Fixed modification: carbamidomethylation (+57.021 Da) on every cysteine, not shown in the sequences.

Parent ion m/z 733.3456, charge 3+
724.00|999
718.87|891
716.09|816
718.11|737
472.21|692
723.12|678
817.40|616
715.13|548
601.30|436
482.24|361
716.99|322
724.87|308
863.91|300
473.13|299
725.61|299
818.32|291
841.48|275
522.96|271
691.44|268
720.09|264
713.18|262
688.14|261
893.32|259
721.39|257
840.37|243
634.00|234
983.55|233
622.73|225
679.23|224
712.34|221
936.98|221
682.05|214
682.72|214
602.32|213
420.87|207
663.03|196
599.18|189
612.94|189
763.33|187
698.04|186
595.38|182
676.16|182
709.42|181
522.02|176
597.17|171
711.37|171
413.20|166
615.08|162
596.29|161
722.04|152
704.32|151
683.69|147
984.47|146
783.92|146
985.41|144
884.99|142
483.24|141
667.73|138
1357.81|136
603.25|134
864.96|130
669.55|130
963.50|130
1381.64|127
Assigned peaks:
472.21  y4
601.30  y5 +E
817.40  y7 +SE
893.32  y16++
413.20  b4
1381.64  b13
691.44  b13++
863.91  b16++ +SEE
712.34  y6-H2O
482.24  b5-H2O
473.13  y4 13C
483.24  b5-H2O 13C
818.32  y7 13C
Call: LSLVSN(deam)GCYEGSLSEEPSIR (85%)
Modifications: deamidation on N6; Theoretical neutral mass: 2197.0209 Da; Precursor error: -2.7 ppm; Intensity explained: 24%; Stretches of unproven order: L1-V4, S5-L13, S14-E15, P17-R20

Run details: The sample comes from Homo sapiens. Conditions of this sample: strain: HEK293T; material: cell lysate; extract: FLAG-M2 immunoprecipitation, in-gel digest. Cleavage enzyme: trypsin. Fragmentation: CID; instrument: Orbitrap Fusion Lumos. Fragment m/z values are accurate only to about 0.5.